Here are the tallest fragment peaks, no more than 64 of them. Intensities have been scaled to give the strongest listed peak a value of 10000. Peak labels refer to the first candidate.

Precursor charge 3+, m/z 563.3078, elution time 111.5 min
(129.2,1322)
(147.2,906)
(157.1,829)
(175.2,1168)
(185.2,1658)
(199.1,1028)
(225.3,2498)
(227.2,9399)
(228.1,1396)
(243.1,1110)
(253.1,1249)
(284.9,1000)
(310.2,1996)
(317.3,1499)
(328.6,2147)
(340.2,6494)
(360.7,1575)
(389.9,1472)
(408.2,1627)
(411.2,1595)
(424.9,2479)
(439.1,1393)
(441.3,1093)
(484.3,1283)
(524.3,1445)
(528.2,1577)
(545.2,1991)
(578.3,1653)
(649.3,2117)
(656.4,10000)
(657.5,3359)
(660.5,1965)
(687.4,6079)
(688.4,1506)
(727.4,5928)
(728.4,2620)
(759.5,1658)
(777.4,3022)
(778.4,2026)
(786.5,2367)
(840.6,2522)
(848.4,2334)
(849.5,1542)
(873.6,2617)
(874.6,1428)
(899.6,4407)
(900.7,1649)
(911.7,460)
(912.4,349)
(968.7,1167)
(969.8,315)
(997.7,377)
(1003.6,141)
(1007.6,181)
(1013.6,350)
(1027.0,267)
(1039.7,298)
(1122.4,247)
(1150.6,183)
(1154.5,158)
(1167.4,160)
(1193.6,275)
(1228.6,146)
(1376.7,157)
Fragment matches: 147.2: y1 +K, 317.3: y3 +LG, 656.4: y6 +PEI, 328.6: y6²⁺, 727.4: y7 +A, 840.6: y8 +I, 911.7: y9 +A, 968.7: y10 +G, 1039.7: y11 +A, 408.2: b3 +[+42.0106]-FAM[+15.9949], 578.3: b5 +LG, 649.3: b6 +A, 360.7: b7²⁺ +A, 777.4: b8 +G, 848.4: b9 +A, 424.9: b9²⁺, 129.2: y1-H2O, 243.1: b2-H2O, 657.5: y6 M+1, 728.4: y7 M+1, 849.5: b9 M+1, 969.8: y10 M+1
Peptide candidates:
1. [+42.0106]-FAM[+15.9949]LGAAGAIAPEILGK	probable
Mods: acetylation on the N-terminus and oxidation on M3 | Molecular formula: C77H126N18O22S | Theoretical neutral mass: 1686.9015 Da | Precursor error: +0.1 ppm | Intensity explained: 42% | Bond coverage: 10 of 16 | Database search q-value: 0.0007 | Measured neutral mass: 1686.902 Da

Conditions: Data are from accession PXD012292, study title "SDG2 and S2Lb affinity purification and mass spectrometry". The sample was sourced from Arabidopsis thaliana. Affinity purification-mass spectrometry was used to identify proteins interacting with the Arabidopsis histone H3K4 methyltransferase SDG2 and the COMPASS-like subunit S2Lb. Immunoprecipitates from myc-SDG2 and S2Lb-GFP expressing seedlings were compared with wild-type seedling controls across biological replicates. The sample: material: seedlings; time: 10 days old. Digestion was done with trypsin. The instrument was Orbitrap Fusion. Low-resolution MS/MS; allow 0.5 m/z on fragment masses.